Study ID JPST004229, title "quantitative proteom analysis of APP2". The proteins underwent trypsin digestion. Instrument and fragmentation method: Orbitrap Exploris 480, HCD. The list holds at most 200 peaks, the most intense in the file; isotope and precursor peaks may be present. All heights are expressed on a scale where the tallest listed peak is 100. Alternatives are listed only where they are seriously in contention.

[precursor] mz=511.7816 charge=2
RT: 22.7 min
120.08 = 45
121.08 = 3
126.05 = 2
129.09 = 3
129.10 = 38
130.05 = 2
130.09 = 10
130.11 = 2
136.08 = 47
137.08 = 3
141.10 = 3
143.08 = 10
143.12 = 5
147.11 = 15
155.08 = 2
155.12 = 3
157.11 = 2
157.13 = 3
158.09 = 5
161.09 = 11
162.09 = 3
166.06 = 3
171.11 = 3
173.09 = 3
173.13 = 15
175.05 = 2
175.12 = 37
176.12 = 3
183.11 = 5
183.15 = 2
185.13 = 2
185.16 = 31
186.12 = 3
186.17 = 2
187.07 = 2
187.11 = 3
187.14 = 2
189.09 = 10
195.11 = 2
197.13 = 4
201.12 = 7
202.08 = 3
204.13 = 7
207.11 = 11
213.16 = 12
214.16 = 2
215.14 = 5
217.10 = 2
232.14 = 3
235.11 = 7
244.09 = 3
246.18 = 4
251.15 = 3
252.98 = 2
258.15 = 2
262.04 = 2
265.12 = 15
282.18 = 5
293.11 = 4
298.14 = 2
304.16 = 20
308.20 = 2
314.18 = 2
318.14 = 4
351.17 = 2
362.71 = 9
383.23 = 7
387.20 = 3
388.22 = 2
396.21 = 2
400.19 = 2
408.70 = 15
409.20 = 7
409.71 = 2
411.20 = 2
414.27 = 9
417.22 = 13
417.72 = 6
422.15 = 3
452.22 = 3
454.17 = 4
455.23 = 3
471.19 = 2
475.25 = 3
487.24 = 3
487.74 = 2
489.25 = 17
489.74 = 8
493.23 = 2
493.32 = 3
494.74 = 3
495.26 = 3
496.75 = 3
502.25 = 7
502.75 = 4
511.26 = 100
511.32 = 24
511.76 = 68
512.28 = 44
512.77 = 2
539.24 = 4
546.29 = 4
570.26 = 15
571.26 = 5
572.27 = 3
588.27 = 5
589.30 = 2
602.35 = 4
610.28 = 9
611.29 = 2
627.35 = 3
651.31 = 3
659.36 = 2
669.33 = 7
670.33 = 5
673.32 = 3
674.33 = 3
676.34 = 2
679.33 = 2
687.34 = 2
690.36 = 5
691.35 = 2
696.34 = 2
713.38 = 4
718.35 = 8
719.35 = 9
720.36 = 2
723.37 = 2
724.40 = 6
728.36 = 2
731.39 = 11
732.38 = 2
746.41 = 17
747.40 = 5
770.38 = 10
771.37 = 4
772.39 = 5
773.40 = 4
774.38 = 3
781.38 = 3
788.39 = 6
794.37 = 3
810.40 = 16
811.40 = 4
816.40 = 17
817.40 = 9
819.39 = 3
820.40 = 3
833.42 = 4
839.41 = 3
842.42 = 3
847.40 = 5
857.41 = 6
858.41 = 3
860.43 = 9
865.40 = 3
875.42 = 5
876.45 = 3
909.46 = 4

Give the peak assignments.
147.11 y1
204.13 y2
351.17 y3
452.22 y4
539.24 y5
610.28 y6
723.37 y7
810.40 y8
909.46 y9
455.23 y9^2
213.16 b2
876.45 b9
129.10 y1-H2O
130.09 y1-NH3
186.12 y2-H2O
187.11 y2-NH3
388.22 y4-CH4SO
546.29 y6-CH4SO
746.41 y8-CH4SO
282.18 b3-H2O
185.16 a2
130.11 y1-H2O isotope
186.17 a2 isotope
611.29 y6 isotope
811.40 y8 isotope

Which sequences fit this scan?
IVSIASTM[+15.9949]GK (99%)

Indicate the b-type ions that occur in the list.
b2 and b9.

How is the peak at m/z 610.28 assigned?
m/z 610.28 is due to y6, that is, the last 6 residues (ASTMGK), charge 1+.

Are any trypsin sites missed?
None were missed.